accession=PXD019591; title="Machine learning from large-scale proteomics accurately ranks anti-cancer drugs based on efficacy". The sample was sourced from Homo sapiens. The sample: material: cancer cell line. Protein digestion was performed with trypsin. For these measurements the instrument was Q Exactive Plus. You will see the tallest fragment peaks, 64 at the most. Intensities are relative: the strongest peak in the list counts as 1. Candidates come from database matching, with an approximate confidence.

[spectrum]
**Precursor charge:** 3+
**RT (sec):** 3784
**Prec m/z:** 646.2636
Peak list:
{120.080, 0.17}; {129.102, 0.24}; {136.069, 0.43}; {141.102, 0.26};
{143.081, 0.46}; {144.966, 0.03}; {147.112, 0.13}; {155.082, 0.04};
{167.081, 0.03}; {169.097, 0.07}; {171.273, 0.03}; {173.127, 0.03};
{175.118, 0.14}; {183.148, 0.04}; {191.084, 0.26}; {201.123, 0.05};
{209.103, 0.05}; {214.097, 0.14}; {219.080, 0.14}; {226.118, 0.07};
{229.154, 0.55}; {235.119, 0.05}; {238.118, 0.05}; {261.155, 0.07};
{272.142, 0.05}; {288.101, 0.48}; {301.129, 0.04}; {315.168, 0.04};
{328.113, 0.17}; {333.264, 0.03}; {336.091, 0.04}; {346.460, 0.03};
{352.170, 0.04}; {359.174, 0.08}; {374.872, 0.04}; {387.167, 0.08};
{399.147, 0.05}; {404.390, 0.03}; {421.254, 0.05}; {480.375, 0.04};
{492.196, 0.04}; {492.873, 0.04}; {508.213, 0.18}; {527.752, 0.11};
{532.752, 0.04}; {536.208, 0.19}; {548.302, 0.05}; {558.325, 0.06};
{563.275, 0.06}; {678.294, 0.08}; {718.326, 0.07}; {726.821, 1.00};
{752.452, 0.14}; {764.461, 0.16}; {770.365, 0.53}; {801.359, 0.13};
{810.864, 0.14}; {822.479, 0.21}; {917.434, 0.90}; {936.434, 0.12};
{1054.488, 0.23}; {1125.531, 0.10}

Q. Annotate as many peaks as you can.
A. 120.080 imm F, 175.118 y1, 191.084 a2, 209.103 internal AH, 219.080 b2, 288.101 b3-H3PO4, 328.113 internal PDD, 387.167 b4-H3PO4, 399.147 internal PDDA, 421.254 y3, 527.752 y8 2+, 536.208 internal PDDAH, 678.294 y11 2+, 726.821 y12 2+, 770.365 y6, 810.864 y14-H3PO4 2+, 917.434 y7, 1054.488 y8, 1125.531 y9

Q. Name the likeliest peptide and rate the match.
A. SMS(ph)VPDDAHFSMMVFR (0.99)

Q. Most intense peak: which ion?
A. m/z 726.821 represents y12 2+, namely the last 12 residues (PDDAHFSMMVFR), charge 2+.

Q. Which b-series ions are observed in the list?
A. b2.

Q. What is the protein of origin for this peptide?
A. SH3 and multiple ankyrin repeat domains protein 1 (SHANK1, Q9Y566), residues 61 to 76.

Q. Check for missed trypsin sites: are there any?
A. None.